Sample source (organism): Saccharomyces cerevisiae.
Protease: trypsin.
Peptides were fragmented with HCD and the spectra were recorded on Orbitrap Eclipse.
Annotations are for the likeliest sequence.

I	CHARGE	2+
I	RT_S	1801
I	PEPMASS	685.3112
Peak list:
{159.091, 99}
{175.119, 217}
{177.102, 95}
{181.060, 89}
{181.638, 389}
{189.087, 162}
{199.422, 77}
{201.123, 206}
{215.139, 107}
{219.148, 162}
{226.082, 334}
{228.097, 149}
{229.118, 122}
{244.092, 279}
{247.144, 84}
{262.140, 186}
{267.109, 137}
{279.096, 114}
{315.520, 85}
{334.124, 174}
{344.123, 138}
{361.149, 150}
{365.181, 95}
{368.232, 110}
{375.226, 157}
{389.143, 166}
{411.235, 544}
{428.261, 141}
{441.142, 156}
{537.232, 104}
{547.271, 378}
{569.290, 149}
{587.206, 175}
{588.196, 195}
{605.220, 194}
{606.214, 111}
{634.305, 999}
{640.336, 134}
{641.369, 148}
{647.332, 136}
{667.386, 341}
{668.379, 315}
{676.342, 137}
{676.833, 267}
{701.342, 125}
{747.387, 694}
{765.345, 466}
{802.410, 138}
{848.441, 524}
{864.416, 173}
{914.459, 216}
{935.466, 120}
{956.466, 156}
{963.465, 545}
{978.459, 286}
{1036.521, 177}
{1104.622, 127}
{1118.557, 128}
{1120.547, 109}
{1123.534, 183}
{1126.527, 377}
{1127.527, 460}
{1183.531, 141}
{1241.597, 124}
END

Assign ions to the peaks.
  262.140 y2
  375.226 y3
  547.271 y5
  634.305 y6
  747.387 y7
  848.441 y8
  963.465 y9
  1126.527 y10
  244.092 b2
  226.082 b2-H2O
  389.143 b3-H2O
  605.220 b5-H2O
  606.214 b5-NH3
  1127.527 y10 M+1

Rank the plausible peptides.
ENYDTLSGDLDK (99%)